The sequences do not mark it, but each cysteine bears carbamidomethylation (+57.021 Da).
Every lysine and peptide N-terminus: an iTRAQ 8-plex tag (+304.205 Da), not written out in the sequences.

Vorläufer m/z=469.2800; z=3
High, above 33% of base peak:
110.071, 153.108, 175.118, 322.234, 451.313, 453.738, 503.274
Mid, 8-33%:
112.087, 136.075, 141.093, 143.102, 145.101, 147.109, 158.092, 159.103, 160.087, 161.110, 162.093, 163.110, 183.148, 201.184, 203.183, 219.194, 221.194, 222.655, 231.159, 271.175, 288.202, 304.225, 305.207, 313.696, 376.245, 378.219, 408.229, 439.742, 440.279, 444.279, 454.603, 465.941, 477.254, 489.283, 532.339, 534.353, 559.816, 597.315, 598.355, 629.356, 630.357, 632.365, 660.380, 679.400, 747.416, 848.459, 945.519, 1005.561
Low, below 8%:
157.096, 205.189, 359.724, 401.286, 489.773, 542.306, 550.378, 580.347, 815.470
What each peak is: 175.118 [y1 +R], 288.202 [y2 +I], 401.286 [y3 +L], 660.380 [y5 +CV], 747.416 [y6 +S], 848.459 [y7 +T], 945.519 [y8 +P], 231.159 [b1++ +R], 453.738 [b5++], 503.274 [b6++ +V], 559.816 [b7++ +L], 158.092 [y1-NH3], 271.175 [y2-NH3], 112.087 [Imm-R-NH3], 305.207 [whole tag]
Likeliest peptide: RPTSCVLIR, 0.99
Modified residues: only the fixed ones | Formula: C53[13C]7H108N19[15N]O16S | Calculated mass: 1404.8178 Da | Precursor error: +0.3 ppm | Intensity explained: 33% | Residues the ladder does not order: none

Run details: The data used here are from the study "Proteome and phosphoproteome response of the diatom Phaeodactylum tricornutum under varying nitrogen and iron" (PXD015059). Sample organism: Phaeodactylum tricornutum. Conditions of this sample: material: cells; fraction: fraction 2. Note that the instrument was LTQ Orbitrap Velos.